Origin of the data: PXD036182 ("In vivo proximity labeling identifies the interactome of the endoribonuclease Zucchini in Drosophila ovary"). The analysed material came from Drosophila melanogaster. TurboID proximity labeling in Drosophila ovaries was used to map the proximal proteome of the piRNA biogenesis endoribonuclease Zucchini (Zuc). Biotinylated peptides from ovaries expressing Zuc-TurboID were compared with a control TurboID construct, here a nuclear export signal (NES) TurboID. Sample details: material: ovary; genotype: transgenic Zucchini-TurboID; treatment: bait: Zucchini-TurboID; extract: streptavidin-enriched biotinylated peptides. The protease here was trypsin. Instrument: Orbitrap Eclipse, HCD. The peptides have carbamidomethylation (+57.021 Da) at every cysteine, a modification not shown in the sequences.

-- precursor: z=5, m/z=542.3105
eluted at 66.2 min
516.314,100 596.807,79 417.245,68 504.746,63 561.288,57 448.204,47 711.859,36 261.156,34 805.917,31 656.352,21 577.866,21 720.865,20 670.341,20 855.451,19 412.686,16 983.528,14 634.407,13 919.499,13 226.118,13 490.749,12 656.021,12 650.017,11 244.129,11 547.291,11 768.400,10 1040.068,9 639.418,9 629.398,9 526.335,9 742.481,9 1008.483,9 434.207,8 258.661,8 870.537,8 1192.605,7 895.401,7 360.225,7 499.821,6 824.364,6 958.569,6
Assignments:
mz,ion
244.129,y2-17
258.661,y5^2
261.156,y2
360.225,y3
412.686,b7^2
417.245,y4
448.204,b8^2
499.821,y9^2
504.746,b9^2
516.314,y5
561.288,b10^2
577.866,y11^2
596.807,b11^2
629.398,y6
634.407,y12^2
656.021,b18^3
656.352,b18^3 isotope
670.341,b12^2
711.859,b13-18^2
720.865,b13^2
742.481,y7
768.400,b14-18^2
805.917,b15^2
824.364,b7
855.451,b16^2
870.537,y8
895.401,b8
919.499,b17^2
983.528,b18^2
1008.483,b9
1040.068,b19^2
1192.605,b11
Best match: N[Deamidated]GQTREHALLAFTLGVKQLIVGVNK
Probability correct: 85%
Competing matches: NGQ[Deamidated]TREHALLAFTLGVKQLIVGVNK 5%
Modified residues: deamidation on N1; Formula: C121H203N35O35; Bond coverage: 17 of 24; Precursor neutral mass: 2706.516 Da